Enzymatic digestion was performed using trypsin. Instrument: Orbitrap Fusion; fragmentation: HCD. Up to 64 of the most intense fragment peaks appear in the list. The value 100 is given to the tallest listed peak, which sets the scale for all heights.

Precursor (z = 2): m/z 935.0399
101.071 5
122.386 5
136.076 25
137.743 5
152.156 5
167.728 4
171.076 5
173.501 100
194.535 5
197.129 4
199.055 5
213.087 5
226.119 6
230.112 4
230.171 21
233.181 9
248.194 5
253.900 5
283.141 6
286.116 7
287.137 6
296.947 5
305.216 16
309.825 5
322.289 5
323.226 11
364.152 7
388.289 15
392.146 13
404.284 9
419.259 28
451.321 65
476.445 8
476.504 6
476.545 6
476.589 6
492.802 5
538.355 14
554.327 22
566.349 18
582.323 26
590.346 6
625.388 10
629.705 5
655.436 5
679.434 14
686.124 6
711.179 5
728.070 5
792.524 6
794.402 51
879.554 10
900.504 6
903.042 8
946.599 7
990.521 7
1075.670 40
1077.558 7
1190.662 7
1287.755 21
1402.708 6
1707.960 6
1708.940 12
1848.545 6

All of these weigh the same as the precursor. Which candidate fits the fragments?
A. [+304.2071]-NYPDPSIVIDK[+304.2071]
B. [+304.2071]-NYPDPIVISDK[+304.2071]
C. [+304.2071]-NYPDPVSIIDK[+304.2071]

C, that is, [+304.2071]-NYPDPVSIIDK[+304.2071].

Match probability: 90%
Peak assignments: 451.32 = y1, 794.40 = b4, 1075.67 = y7, 419.26 = b1, 582.32 = b2, 136.08 = immonium Y, 554.33 = a2, 1287.76 = y9, 566.35 = y2, 305.22 = cleaved tag, 679.43 = y3, 879.55 = y5, 990.52 = b6, 1077.56 = b7, 792.52 = y4, 213.09 = internal PD, 197.13 = internal PV